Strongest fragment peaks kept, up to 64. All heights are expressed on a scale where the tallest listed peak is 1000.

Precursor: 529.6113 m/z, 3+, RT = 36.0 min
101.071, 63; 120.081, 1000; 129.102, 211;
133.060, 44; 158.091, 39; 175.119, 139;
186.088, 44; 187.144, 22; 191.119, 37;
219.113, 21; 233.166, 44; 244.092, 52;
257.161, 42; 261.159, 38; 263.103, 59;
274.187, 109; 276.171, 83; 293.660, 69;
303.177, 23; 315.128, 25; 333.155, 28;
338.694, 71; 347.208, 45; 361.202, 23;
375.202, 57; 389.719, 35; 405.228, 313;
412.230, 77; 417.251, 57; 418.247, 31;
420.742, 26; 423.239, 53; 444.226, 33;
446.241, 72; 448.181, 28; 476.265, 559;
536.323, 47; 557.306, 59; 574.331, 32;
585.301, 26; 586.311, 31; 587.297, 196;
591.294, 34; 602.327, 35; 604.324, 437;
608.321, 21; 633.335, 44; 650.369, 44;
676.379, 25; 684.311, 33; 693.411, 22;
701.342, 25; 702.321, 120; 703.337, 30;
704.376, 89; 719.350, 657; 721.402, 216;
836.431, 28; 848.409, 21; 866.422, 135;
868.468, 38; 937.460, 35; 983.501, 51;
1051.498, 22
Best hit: FKFLNAFDQAMVR (98%)
Modified residues: none | Chemical formula: C74H111N19O18S | Backbone bonds with an ion: 11 of 12 | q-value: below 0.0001 | Protein's organism: Akkermansia muciniphila | Order not shown by the fragments: F1-K2
Annotation: y1+ at 175.119; y2+ at 274.187; y3+ at 405.228; y4+ at 476.265; y5+ at 604.324; y6+ at 719.350; y7+ at 866.422; y8+ at 937.460; y9+ at 1051.498; b2+ at 276.171; b3+ at 423.239; b4+ at 536.323; b5+ at 650.369; b6+ at 721.402; b6++ at 361.202; b7+ at 868.468; b8+ at 983.501; y1-NH3+ at 158.091; y2-NH3+ at 257.161; y5-NH3+ at 587.297; y6-H2O+ at 701.342; y6-NH3+ at 702.321; y7-H2O+ at 848.409; b5-NH3+ at 633.335; b6-NH3+ at 704.376; a6+ at 693.411; internal NA at 186.088; internal AF-CO at 191.119; internal AF at 219.113; internal FL-CO at 233.166; internal DQ at 244.092; internal FL at 261.159; internal FD at 263.103; internal DQA at 315.128; internal NAF at 333.155; internal FLN at 375.202; internal FLNA at 446.241; internal NAFD at 448.181; immonium Q at 101.071; immonium F at 120.081

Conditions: The sample originates from Akkermansia muciniphila ATCC BAA-835. Sample conditions: strain: MucT (ATCC BAA-835); material: cells; medium: basal medium; treatment: vehicle control; time: 21 h. Digestion of the proteins employed trypsin. The fragmentation method was HCD, and the measurements were made on Orbitrap Exploris 480.